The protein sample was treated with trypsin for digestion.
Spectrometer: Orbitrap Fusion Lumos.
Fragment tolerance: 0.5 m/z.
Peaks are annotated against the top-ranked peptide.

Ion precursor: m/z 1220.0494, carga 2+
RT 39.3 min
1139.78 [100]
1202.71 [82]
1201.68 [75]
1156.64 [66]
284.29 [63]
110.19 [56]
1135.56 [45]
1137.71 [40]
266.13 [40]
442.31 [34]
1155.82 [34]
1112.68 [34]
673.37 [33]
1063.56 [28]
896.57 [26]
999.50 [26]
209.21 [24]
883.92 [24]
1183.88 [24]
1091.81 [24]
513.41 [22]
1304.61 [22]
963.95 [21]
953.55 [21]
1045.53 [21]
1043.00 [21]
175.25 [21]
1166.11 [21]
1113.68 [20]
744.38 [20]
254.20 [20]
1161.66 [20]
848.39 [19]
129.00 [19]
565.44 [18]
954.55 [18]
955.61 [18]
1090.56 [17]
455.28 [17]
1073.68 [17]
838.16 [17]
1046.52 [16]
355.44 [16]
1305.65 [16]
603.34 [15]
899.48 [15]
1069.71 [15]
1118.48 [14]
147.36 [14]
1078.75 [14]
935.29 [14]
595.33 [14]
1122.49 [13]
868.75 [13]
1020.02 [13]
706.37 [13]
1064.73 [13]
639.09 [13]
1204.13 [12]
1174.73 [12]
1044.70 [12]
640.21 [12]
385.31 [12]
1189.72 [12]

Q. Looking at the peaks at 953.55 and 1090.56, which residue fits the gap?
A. Here the gap is 137.01, a match for histidine (H) with its residue mass of 137.06.

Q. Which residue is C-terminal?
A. Lysine, written K.

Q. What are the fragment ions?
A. 110.19: immonium H; 254.20: b2; 284.29: y2; 442.31: y4; 513.41: y5; 673.37: y6; 744.38: y7; 883.92: b15^2; 896.57: b7; 953.55: b8; 963.95: b16^2; 999.50: b17^2; 1043.00: b18^2; 1073.68: b9-NH3; 1090.56: b9; 1118.48: y10-NH3; 1135.56: y10; 1161.66: a10; 1189.72: b10; 1304.61: b11; 1305.65: b11 iso1

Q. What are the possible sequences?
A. RPILC[+57.0215]QQGHVDC[+57.0215]C[+57.0215]AAC[+57.0215]ASAHK (prob. 99%)

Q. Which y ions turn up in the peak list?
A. y2, y4, y5, y6, y7 and y10.

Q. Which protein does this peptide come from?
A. Putative DNA-directed RNA polymerase beta subunit 3 (SPN3US_0042, G5DED5), residues 368 to 388.

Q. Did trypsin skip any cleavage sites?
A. Count: 0.

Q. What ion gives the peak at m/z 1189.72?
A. Ion b10 is the peak at m/z 1189.72: the first 10 residues (RPILCQQGHV), charge 1+.